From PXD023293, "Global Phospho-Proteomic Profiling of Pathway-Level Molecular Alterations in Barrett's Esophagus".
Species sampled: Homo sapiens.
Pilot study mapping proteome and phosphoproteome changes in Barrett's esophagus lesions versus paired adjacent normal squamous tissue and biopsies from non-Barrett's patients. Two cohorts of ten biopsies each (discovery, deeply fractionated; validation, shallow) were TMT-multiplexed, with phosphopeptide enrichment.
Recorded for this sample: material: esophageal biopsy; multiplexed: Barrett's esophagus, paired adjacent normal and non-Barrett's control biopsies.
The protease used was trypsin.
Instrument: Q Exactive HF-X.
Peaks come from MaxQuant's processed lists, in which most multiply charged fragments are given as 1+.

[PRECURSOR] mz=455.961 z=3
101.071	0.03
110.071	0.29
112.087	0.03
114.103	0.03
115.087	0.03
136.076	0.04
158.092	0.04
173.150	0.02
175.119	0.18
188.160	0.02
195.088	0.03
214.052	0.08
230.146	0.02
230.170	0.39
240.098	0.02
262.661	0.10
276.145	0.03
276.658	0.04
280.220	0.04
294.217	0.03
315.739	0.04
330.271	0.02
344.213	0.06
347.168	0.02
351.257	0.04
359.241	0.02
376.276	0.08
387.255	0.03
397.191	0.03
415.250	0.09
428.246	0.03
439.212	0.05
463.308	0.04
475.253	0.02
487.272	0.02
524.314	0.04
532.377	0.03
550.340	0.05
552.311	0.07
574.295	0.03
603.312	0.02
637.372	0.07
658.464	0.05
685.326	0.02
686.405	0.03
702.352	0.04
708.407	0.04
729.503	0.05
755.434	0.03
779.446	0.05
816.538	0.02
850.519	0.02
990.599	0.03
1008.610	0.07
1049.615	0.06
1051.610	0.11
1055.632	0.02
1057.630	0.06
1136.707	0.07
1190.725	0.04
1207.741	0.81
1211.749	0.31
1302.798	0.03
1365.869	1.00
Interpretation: (tmt)-K(tmt)AASSSK(tmt) (good)
Modified residues: a TMT 6/10/11-plex tag on the N-terminus, a TMT 6/10/11-plex tag on K1 and a TMT 6/10/11-plex tag on K7 | Chemical formula: C51[13C]12H111N12[15N]3O17 | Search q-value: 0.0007 | Observed mass: 1364.861 Da | Order not shown by the fragments: none
Labelled peaks: 376.276 (y(1)), 463.308 (y(2)), 550.340 (y(3)), 637.372 (y(4)), 708.407 (y(5)), 779.446 (y(6)), 294.217 (b(1)²⁺), 658.464 (b(2)), 729.503 (b(3)), 816.538 (b(4)), 990.599 (b(6)), 1365.869 (p), 230.170 (intact tag)